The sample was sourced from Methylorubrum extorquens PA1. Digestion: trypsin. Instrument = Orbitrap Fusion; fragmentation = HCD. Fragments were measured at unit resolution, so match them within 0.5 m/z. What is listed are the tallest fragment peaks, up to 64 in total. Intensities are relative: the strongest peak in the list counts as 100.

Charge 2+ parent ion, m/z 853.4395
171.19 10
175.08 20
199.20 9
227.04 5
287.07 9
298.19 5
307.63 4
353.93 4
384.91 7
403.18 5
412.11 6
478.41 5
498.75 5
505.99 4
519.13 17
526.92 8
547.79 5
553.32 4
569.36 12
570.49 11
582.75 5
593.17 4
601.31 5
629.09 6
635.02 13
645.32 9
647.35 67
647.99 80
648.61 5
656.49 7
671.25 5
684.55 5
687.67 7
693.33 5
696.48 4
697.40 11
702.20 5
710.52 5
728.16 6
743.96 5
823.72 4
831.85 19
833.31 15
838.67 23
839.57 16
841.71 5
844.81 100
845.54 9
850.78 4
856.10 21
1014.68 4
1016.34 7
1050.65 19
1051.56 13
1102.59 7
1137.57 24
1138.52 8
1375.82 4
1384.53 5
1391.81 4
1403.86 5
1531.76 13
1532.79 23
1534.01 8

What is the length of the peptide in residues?
A total of 16 residues.

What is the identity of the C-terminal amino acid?
Arginine (R).

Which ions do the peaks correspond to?
175.08 = y1 | 403.18 = y3 | 1050.65 = y10 | 1137.57 = y11 | 647.35 = y12++ | 199.20 = b2 | 298.19 = b3 | 569.36 = b5 | 656.49 = b6 | 1014.68 = b10 | 1531.76 = b15 | 287.07 = y2-NH3 | 1391.81 = y13-NH3 | 171.19 = a2 | 844.81 = precursor-H2O++ | 1051.56 = y10 M+1 | 1138.52 = y11 M+1

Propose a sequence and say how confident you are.
VVVDRSPSSSSTTVER
Estimated confidence: 99%
Alternatives: none

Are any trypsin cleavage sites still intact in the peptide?
Uncut after R5; total 1.

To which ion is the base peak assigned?
m/z 844.81: precursor-H2O++, the whole peptide after loss of water.

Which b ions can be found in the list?
b2, b3, b5, b6, b10 and b15.

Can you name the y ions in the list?
y1, y3, y10, y11 and y12.